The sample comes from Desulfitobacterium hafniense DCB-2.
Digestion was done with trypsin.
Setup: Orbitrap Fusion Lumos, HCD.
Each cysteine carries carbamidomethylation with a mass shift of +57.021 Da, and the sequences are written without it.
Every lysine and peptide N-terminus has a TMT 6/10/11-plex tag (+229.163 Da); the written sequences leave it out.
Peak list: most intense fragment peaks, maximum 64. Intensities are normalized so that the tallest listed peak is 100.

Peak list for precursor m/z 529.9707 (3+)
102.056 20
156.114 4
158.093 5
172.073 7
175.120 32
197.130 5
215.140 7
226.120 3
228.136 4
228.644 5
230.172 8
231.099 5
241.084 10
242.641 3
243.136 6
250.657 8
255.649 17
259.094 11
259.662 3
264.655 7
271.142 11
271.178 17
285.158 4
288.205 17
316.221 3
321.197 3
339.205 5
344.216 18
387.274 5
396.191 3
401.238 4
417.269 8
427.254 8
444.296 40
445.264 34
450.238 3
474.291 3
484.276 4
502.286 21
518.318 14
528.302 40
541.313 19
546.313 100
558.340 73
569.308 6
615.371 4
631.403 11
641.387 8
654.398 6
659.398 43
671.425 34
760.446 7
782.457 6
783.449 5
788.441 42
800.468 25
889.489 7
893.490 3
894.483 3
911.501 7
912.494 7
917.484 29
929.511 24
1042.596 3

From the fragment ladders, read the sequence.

The precursor at m/z 529.9707, charge 3+, has a neutral mass of 1586.890 Da.

Reading from the C-terminal end, the y series starts at water plus a proton (19.018):
y1 175.120: +156.102 = R
y2 288.205: +113.085 = L/I
y3 387.274: +99.069 = V
y4 444.296: +57.022 = G
y5 558.340: +114.044 = N
y6 671.425: +113.085 = L/I
y7 800.468: +129.043 = E
y8 929.511: +129.043 = E
y9 1042.596: +113.085 = L/I
Last y ion to MH+: 545.30 = possibly C(+57.02) + R, after taking off the terminal +229.16 (order not shown)

b ladder as read from the N-terminus, with a proton (1.007) as the base:
b1 344.216: +343.209 = N with the terminal +229.16
b2 445.264: +101.048 = T
b3 546.313: +101.049 = T
b4 659.398: +113.085 = L/I
b5 788.441: +129.043 = E
b6 917.484: +129.043 = E

matched_peptide = NTTIEELNGVLR; calculated_mass = 1586.883 Da. Note that the steps do not separate L from I.

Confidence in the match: 0.99
Assigned peaks:
| m/z | ion |
|---|---|
| 102.056 | Imm-E |
| 158.093 | y1-NH3 |
| 172.073 | int(NG) |
| 175.120 | y1 |
| 197.130 | int(TI-H2O) |
| 215.140 | int(TI) |
| 228.136 | int(LN) |
| 230.172 | tag ion |
| 231.099 | int(EE-CO) |
| 241.084 | int(EE-H2O) |
| 243.136 | int(IE) |
| 259.094 | int(EE) |
| 271.142 | int(NGV) |
| 271.178 | y2-NH3 |
| 285.158 | int(LNG) |
| 288.205 | y2 |
| 316.221 | a1 |
| 344.216 | b1 |
| 387.274 | y3 |
| 417.269 | a2 |
| 427.254 | b2-H2O |
| 444.296 | y4 |
| 445.264 | b2 |
| 518.318 | a3 |
| 528.302 | b3-H2O |
| 541.313 | y5-NH3 |
| 546.313 | b3 |
| 558.340 | y5 |
| 631.403 | a4 |
| 641.387 | b4-H2O |
| 654.398 | y6-NH3 |
| 659.398 | b4 |
| 671.425 | y6 |
| 760.446 | a5 |
| 782.457 | y7-H2O |
| 783.449 | y7-NH3 |
| 788.441 | b5 |
| 800.468 | y7 |
| 889.489 | a6 |
| 911.501 | y8-H2O |
| 917.484 | b6 |
| 929.511 | y8 |
| 1042.596 | y9 |